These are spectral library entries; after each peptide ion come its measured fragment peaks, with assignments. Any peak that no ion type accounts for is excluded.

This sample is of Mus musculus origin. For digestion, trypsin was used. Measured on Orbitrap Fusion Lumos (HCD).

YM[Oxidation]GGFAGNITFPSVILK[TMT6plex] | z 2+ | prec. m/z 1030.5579
> 120.08|16 "imm F"
> 136.08|14 "imm Y"
> 230.17|64 "whole tag"
> 243.11|3 "internal-AGN"
> 247.11|6 "b2-CH4SO"
> 262.09|5 "internal-M[Oxidation]GG"
> 262.12|5 "internal-GGF"
> 266.15|21 "internal-PSV-H2O"
> 284.16|21 "internal-PSV"
> 311.11|7 "b2"
> 333.16|6 "internal-GGFA"
> 361.15|4 "b4-CH4SO"
> 368.13|3 "b3"
> 376.28|78 "y1"
> 397.24|7 "internal-PSVI"
> 409.15|3 "internal-M[Oxidation]GGF"
> 425.15|6 "b4"
> 489.36|41 "y2"
> 508.22|5 "b5-CH4SO"
> 579.26|6 "b6-CH4SO"
> 602.44|32 "y3"
> 636.28|4 "b7-CH4SO"
> 701.51|9 "y4"
> 788.54|9 "y5"
> 885.60|100 "y6"
> 1032.66|25 "y7"
> 1133.71|32 "y8"
> 1246.79|6 "y9"
> 1417.86|6 "y11"
P(correct): 0.99

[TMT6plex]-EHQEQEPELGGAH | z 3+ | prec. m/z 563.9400
> 156.08|100 "y1"
> 199.11|12 "internal-EP-CO"
> 209.10|8 "y2-H2O"
> 227.10|23 "internal-EP"
> 227.11|13 "y2"
> 230.11|9 "internal-QE-CO"
> 230.17|19 "whole tag"
> 240.10|14 "internal-QE-H2O"
> 248.64|12 "b2 2+"
> 258.11|7 "internal-QE"
> 284.14|10 "y3"
> 312.67|46 "b3 2+"
> 340.19|13 "internal-PEL"
> 340.67|9 "y7 2+"
> 341.16|30 "y4"
> 359.21|39 "b1"
> 377.19|30 "b4 2+"
> 441.22|22 "b5 2+"
> 454.24|27 "y5"
> 468.28|19 "a2"
> 496.27|90 "b2"
> 525.27|13 "internal-PELGGA"
> 583.28|19 "y6"
> 624.33|23 "b3"
> 680.34|48 "y7"
> 753.37|26 "b4"
> 1010.47|10 "b6"
P(correct): 0.99

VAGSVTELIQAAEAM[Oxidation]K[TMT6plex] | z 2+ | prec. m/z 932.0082
> 171.11|11 "b2"
> 228.13|5 "b3"
> 230.17|58 "whole tag"
> 297.16|23 "b4-H2O"
> 315.17|9 "b4"
> 376.28|100 "y1"
> 459.31|19 "y2-CH4SO"
> 523.31|8 "y2"
> 530.35|25 "y3-CH4SO"
> 594.35|10 "y3"
> 626.31|5 "b7-H2O"
> 659.39|17 "y4-CH4SO"
> 723.39|13 "y4"
> 730.43|31 "y5-CH4SO"
> 794.43|14 "y5"
> 801.47|79 "y6-CH4SO"
> 865.46|20 "y6"
> 929.53|32 "y7-CH4SO"
> 976.50|5 "y7-NH3"
> 977.50|5 "y7-NH3 iso1"
> 993.52|14 "y7"
> 1042.61|21 "y8-CH4SO"
> 1043.61|27 "y8-CH4SO iso1"
> 1106.61|5 "y8"
> 1155.69|6 "y9-CH4SO"
P(correct): 0.95